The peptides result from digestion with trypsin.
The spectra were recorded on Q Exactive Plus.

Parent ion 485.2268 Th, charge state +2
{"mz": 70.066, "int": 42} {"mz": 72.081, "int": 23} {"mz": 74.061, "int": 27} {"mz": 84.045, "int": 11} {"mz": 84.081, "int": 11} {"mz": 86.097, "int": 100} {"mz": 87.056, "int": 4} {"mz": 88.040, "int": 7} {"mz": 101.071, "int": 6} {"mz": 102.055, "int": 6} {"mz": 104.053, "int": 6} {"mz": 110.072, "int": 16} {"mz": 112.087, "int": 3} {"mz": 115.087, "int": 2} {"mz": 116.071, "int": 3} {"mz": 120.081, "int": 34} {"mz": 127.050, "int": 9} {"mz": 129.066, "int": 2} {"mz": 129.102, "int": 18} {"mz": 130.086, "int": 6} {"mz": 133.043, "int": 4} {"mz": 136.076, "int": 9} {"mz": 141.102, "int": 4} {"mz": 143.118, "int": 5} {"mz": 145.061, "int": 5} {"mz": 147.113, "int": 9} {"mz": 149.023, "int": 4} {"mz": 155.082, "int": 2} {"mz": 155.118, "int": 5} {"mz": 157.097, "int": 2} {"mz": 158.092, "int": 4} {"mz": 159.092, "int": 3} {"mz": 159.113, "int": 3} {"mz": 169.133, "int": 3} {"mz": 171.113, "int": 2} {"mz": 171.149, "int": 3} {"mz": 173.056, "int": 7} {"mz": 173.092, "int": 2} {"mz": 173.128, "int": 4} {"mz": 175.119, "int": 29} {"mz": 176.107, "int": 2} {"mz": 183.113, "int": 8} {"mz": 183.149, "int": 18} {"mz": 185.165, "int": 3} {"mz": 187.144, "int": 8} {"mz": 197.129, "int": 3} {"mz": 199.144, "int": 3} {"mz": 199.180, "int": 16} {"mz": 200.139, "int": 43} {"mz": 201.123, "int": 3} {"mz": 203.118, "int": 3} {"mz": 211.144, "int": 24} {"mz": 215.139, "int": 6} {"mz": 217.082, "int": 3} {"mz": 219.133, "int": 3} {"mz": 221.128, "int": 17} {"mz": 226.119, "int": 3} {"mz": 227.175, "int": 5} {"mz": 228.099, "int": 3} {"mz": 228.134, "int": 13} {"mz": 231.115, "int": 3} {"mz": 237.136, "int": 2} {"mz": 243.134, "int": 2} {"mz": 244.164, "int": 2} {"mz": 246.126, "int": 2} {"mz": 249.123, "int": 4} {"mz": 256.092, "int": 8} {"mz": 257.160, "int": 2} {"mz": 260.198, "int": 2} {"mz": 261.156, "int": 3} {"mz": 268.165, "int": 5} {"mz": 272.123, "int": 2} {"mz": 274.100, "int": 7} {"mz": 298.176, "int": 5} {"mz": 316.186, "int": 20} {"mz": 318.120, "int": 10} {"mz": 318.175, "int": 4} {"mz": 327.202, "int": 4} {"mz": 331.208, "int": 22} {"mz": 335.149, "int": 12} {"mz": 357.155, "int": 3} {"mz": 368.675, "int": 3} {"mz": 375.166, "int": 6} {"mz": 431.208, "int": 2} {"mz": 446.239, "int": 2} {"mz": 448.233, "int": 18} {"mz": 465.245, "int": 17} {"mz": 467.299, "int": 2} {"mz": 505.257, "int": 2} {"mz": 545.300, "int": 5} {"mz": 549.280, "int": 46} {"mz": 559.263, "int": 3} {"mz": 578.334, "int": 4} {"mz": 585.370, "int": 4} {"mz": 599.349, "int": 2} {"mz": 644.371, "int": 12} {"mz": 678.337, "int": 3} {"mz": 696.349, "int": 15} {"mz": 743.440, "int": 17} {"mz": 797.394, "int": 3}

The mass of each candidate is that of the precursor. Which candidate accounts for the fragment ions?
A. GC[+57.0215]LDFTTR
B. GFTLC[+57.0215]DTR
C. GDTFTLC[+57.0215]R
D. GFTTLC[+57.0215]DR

C (GDTFTLC[+57.0215]R). Matches among the b and y ions: 1 for A, 1 for B, 8 for C and 1 for D.

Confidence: confident
What each peak is:
mz,ion
74.061,T immonium
86.097,L/I immonium
88.040,D immonium
112.087,R-NH3 immonium
120.081,F immonium
133.043,C(cam) immonium
145.061,a2
158.092,y1-NH3
173.056,b2
175.119,y1
256.092,b3-H2O
274.100,b3
318.120,y2-NH3
335.149,y2
375.166,int. TLC[+57.0215]
431.208,y3-NH3
448.233,y3
549.280,y4
678.337,y5-H2O
696.349,y5
797.394,y6
Further peaks fit a co-eluting peptide: NIVVVDGVR, charge 2, m/z 485.79; its peaks: b2 228.134, b3 327.202, y3 331.208, y5 545.300, y6 644.371, y7 743.440